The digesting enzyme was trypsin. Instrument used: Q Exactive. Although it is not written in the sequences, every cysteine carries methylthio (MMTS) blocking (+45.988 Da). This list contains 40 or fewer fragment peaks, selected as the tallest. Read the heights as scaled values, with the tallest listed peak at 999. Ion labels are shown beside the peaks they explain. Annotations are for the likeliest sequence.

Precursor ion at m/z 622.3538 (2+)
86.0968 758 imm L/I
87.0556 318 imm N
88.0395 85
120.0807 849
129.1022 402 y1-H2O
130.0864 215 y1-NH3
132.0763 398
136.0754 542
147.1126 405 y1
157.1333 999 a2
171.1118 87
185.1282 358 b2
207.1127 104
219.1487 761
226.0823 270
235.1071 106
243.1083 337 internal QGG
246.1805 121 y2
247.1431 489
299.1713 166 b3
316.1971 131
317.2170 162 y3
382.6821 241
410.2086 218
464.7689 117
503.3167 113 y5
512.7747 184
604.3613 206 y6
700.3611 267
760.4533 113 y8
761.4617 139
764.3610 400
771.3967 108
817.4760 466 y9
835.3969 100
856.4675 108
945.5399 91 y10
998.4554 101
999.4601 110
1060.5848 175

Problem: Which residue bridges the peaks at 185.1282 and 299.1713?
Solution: A gap of 114.0431 fits asparagine (N), residue mass 114.0429.

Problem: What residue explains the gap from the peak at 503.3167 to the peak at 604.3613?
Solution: The gap equals 101.0446 and corresponds to threonine (T), which has a residue mass of 101.0477.

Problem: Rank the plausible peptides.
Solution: AINQGGVTSVAVK 99%

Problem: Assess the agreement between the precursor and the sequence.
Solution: Against the calculated m/z of 622.3539, the error is -0.1 ppm.

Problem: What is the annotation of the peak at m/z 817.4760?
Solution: The peak at m/z 817.4760 is the ion y9, which here means the last 9 residues (GGVTSVAVK), charge 1+.

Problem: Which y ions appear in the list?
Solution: y1, y2, y3, y5, y6, y8, y9 and y10.